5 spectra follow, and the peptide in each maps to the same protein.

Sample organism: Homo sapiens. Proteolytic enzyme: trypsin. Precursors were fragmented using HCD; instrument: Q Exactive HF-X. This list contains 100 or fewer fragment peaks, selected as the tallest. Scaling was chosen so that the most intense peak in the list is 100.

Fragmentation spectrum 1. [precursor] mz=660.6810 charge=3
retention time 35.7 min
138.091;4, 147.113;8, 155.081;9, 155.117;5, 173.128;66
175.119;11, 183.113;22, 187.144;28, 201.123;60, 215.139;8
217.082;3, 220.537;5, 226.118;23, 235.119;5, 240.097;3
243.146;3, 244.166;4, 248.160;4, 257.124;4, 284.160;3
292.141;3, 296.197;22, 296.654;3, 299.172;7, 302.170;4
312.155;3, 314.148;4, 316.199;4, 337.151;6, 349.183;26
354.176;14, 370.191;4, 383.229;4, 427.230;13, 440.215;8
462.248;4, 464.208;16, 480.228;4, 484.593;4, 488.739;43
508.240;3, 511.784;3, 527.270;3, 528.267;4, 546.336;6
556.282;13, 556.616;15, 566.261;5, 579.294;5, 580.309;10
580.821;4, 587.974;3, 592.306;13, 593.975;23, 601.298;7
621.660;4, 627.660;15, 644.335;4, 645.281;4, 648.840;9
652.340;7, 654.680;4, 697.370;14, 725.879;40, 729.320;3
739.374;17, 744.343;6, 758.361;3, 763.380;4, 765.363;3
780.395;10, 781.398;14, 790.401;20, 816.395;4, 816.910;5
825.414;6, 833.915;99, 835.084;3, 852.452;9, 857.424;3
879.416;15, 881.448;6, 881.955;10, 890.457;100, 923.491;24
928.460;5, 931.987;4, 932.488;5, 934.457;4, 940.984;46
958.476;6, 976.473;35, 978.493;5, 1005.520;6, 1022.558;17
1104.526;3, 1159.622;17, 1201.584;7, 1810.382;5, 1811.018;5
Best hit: VTLSEGPHHVALFKDSSR (prob. 99%)
Peak labels: 175.12 (y1) | 349.18 (y3) | 464.21 (y4) | 592.31 (y5) | 296.65 (y5++) | 739.37 (y6) | 370.19 (y6++) | 852.45 (y7) | 923.49 (y8) | 462.25 (y8++) | 1022.56 (y9) | 511.78 (y9++) | 1159.62 (y10) | 580.31 (y10++) | 648.84 (y11++) | 697.37 (y12++) | 725.88 (y13++) | 790.40 (y14++) | 833.92 (y15++) | 556.28 (y15+++) | 890.46 (y16++) | 593.98 (y16+++) | 940.98 (y17++) | 627.66 (y17+++) | 201.12 (b2) | 958.48 (b9) | 1005.52 (y9-NH3) | 781.40 (y14-H2O++) | 825.41 (y15-NH3++) | 881.45 (y16-H2O++) | 881.96 (y16-NH3++) | 931.99 (y17-H2O++) | 183.11 (b2-H2O) | 296.20 (b3-H2O) | 383.23 (b4-H2O) | 173.13 (a2) | 654.68 (p-H2O+++) | 155.08 (internal GP) | 187.14 (internal TL-CO) | 215.14 (internal TL) | 217.08 (internal SE) | 235.12 (internal PH) | 284.16 (internal TLS-H2O) | 292.14 (internal GPH) | 302.17 (internal TLS) | 556.62 (y15+++ M+1) | 932.49 (y17-H2O++ M+1)

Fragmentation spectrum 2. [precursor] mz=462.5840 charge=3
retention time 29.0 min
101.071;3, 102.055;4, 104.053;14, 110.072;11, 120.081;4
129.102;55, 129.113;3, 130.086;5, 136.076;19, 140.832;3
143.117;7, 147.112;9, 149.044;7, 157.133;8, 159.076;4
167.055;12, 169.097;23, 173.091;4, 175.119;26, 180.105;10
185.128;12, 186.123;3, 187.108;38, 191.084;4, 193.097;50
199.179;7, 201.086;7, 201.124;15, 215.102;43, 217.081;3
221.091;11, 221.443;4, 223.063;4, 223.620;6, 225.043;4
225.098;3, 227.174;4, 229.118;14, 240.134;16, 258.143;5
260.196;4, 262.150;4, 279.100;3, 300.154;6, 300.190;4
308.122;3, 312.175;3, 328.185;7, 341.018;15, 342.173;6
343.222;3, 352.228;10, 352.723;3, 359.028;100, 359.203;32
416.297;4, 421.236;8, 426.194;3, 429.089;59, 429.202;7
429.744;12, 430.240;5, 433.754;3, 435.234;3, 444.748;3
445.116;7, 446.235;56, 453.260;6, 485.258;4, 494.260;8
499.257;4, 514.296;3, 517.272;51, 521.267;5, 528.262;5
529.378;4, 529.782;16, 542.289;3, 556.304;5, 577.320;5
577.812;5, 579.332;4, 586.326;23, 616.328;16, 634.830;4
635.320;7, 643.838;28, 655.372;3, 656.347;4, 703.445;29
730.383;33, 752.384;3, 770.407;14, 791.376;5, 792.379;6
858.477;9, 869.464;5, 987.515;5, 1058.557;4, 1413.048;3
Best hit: VDLAEKNVASPSR (prob. 99%)
Peak labels: 175.12 (y1) | 262.15 (y2) | 359.20 (y3) | 180.11 (y3++) | 446.24 (y4) | 223.62 (y4++) | 517.27 (y5) | 730.38 (y7) | 858.48 (y8) | 429.74 (y8++) | 987.52 (y9) | 494.26 (y9++) | 1058.56 (y10) | 529.78 (y10++) | 586.33 (y11++) | 643.84 (y12++) | 215.10 (b2) | 328.19 (b3) | 528.26 (b5) | 770.41 (b7) | 869.46 (b8) | 435.23 (b8++) | 342.17 (y3-NH3) | 499.26 (y5-H2O) | 485.26 (y9-H2O++) | 521.27 (y10-NH3++) | 577.32 (y11-H2O++) | 577.81 (y11-NH3++) | 634.83 (y12-H2O++) | 635.32 (y12-NH3++) | 752.38 (b7-H2O) | 187.11 (a2) | 300.19 (a3) | 157.13 (internal LA-CO) | 159.08 (internal AS) | 173.09 (internal AE-CO) | 185.13 (internal LA) | 201.09 (internal AE) | 201.12 (internal DL-CO) | 229.12 (internal DL) | 240.13 (internal EK-H2O) | 258.14 (internal EK) | 300.15 (internal DLA) | 102.06 (immonium E) | 129.11 (immonium R)
Further peaks fit a co-eluting peptide: GYSSLLKR (2+, m/z 462.27): 221.09 (b2) | 308.12 (b3) | 416.30 (y3) | 529.38 (y4) | 703.45 (y6)

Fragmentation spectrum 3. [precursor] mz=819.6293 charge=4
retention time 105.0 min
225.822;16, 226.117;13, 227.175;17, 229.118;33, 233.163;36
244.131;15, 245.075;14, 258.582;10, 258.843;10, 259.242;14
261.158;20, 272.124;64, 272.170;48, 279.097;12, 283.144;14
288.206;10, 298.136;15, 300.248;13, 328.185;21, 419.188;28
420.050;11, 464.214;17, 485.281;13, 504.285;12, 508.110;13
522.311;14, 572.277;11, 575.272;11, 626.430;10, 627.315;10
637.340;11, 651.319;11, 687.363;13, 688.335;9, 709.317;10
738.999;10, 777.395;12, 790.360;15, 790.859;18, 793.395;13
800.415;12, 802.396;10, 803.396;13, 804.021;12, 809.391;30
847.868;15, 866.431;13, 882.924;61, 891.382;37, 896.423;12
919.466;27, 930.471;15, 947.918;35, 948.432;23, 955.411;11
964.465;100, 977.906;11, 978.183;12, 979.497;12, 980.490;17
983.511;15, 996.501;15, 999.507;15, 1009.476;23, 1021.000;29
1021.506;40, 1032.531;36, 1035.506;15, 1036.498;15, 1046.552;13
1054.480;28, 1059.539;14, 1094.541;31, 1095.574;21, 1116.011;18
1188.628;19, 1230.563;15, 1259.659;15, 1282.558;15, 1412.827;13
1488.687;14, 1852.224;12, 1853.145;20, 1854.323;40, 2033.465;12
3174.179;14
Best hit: SLIDM(ox)YSEVLDVLSDYDASYNTQDHLPR (prob. 99%)
Peak labels: 272.17 (y2) | 522.31 (y4) | 637.34 (y5) | 866.43 (y7) | 980.49 (y8) | 572.28 (y9++) | 1230.56 (y10) | 651.32 (y11++) | 790.36 (y13++) | 847.87 (y14++) | 891.38 (y15++) | 947.92 (y16++) | 955.41 (b8) | 1054.48 (b9) | 1282.56 (b11) | 790.86 (y13++ M+1)
Further peaks fit a co-eluting peptide: DGVFLYFEDNAGVIVNNKGEMK (3+, m/z 820.40): 272.12 (b3) | 419.19 (b4) | 464.21 (y4) | 919.47 (y8) | 1188.63 (y11)

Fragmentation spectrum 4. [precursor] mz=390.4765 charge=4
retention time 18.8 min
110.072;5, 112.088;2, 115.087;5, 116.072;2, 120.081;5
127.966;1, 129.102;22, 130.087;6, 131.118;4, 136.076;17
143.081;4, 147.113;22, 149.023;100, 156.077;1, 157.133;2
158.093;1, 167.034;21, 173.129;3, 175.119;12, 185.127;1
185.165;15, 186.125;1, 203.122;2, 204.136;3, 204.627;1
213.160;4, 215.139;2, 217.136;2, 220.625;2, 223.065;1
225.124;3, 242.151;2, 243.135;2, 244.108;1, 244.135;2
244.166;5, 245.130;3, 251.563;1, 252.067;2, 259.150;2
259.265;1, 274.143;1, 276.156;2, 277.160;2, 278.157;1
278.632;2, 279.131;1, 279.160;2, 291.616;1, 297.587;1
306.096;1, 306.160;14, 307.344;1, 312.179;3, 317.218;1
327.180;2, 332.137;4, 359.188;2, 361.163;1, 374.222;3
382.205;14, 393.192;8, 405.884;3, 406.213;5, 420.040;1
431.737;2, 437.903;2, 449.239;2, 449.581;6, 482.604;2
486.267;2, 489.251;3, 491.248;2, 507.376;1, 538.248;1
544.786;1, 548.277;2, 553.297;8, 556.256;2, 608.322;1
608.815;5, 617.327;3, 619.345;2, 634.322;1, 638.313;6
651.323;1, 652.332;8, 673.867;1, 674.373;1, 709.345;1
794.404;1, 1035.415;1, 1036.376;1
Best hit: LVLQKDDKGIHHR (prob. 99%)
Peak labels: 175.12 (y1) | 312.18 (y2) | 449.24 (y3) | 225.12 (y3++) | 619.35 (y5) | 374.22 (y6++) | 431.74 (y7++) | 489.25 (y8++) | 553.30 (y9++) | 617.33 (y10++) | 673.87 (y11++) | 449.58 (y11+++) | 482.60 (y12+++) | 213.16 (b2) | 158.09 (y1-NH3) | 544.79 (y9-NH3++) | 608.32 (y10-H2O++) | 608.82 (y10-NH3++) | 185.17 (a2) | 110.07 (immonium H) | 112.09 (immonium R-NH3) | 674.37 (y11++ M+1)

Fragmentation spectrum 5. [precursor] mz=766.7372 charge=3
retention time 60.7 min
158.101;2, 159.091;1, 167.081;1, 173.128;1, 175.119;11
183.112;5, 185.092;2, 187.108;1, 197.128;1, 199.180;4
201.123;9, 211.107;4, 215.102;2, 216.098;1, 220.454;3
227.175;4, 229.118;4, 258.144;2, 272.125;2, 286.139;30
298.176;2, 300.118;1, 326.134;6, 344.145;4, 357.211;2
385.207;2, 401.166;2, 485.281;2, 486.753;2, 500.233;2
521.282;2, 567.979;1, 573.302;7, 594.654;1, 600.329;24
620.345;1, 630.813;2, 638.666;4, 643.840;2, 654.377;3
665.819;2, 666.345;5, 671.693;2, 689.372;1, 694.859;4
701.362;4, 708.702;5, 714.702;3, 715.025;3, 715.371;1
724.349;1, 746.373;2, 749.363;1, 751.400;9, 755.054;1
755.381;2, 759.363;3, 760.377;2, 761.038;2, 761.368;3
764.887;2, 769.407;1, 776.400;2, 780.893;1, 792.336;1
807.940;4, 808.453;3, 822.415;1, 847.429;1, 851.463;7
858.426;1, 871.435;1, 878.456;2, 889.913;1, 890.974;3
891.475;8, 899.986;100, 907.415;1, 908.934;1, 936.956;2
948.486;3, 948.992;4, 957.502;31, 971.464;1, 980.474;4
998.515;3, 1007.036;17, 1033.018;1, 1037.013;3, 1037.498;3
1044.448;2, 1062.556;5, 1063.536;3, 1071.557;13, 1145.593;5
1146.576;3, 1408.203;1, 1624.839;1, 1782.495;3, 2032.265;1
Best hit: GVEVDPSLIKDTWHQVYRR (prob. 99%)
Peak labels: 175.12 (y1) | 1145.59 (y8) | 573.30 (y8++) | 630.81 (y9++) | 694.86 (y10++) | 751.40 (y11++) | 807.94 (y12++) | 851.46 (y13++) | 899.99 (y14++) | 957.50 (y15++) | 1007.04 (y16++) | 671.69 (y16+++) | 1071.56 (y17++) | 714.70 (y17+++) | 286.14 (b3) | 385.21 (b4) | 500.23 (b5) | 1062.56 (b18++) | 890.97 (y14-H2O++) | 891.48 (y14-NH3++) | 948.49 (y15-H2O++) | 948.99 (y15-NH3++) | 998.52 (y16-NH3++) | 780.89 (b14-NH3++) | 258.14 (a3) | 357.21 (a4) | 167.08 (internal PS-H2O) | 173.13 (internal SL-CO) | 183.11 (internal SL-H2O) | 185.09 (internal PS) | 187.11 (internal VD-CO) | 199.18 (internal LI-CO) | 201.12 (internal SL) | 211.11 (internal VE-H2O) | 215.10 (internal VD) | 227.18 (internal LI) | 229.12 (internal VE) | 298.18 (internal PSL) | 300.12 (internal DPS) | 326.13 (internal EVD-H2O) | 344.15 (internal EVD) | 654.38 (internal PSLIKD) | 159.09 (immonium W)

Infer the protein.
Dynamin-like GTPase OPA1, mitochondrial (OPA1, O60313).

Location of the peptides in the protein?
LVLQKDDKGIHHR (246-258), SLIDMYSEVLDVLSDYDASYNTQDHLPR (263-290), VTLSEGPHHVALFKDSSR (329-346), VDLAEKNVASPSR (469-481), GVEVDPSLIKDTWHQVYRR (825-843).

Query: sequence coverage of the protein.
91 out of 960 residues (9%).